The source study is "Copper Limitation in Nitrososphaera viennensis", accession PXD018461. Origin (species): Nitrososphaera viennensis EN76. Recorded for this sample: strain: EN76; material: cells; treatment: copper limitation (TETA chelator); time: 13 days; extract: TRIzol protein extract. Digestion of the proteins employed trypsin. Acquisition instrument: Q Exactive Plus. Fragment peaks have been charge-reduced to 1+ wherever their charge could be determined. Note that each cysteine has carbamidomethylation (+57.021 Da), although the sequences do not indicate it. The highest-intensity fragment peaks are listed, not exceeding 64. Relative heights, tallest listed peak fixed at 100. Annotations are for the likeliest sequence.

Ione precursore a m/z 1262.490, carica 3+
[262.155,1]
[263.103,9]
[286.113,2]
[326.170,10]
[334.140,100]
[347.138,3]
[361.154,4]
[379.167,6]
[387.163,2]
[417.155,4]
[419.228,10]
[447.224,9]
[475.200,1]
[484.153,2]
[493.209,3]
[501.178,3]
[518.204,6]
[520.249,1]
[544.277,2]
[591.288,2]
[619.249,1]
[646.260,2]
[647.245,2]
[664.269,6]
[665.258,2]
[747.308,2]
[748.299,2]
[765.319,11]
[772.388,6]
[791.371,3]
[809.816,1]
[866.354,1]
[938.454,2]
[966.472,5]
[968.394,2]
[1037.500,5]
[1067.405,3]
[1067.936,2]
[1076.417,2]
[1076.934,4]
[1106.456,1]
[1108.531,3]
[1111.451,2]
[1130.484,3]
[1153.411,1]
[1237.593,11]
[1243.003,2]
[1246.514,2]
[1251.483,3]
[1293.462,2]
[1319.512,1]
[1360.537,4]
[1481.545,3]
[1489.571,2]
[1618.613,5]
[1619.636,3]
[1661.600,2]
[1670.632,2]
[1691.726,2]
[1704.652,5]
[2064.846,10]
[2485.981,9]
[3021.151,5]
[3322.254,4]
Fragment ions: b(3) = 334.140, b(12) = 1237.593, y(7) = 765.319, b(19) = 2064.846, a(4) = 419.228, int. DLP = 326.170, b(4) = 447.224, int. FD = 263.103, y(3) = 379.167, y(6) = 664.269, b(7) = 772.388, b(10) = 1037.500, b(28) = 3021.151, b(9) = 966.472, y(3)-H2O = 361.154, int. GNNM = 417.155, y(31)-NH3 = 3322.254, b(11) = 1108.531, y(10) = 1067.405, y(4) = 493.209, int. NMT = 347.138, y(6)-NH3 = 647.245, b(16) = 1691.726, b(5) = 544.277, int. GNN = 286.113, b(18)++ = 968.394, y(7)-NH3 = 748.299, int. PLDGHA = 591.288, y(6)-H2O = 646.260, y(7)-H2O = 747.308, y(31)-NH3++ = 1661.600, b(23)++ = 1243.003, int. TGNN = 387.163, int. PLDGH = 520.249, y(4)-H2O = 475.200
Proposed peptide: AFDLPLDGHAAESHDDDEESSMDM(+15.99)SGNMTGNNMTQ, 65% / AFDLPLDGHAAESHDDDEESSM(+15.99)DMSGNMTGNNMTQ, 20% / AFDLPLDGHAAESHDDDEESSMDMSGNM(+15.99)TGNNMTQ, 15%
Protein match: Uncharacterized protein (NVIE_014250, A0A060HK41) | Location: 267-301 | Species: Nitrososphaera viennensis | Observed mass: 3784.448 Da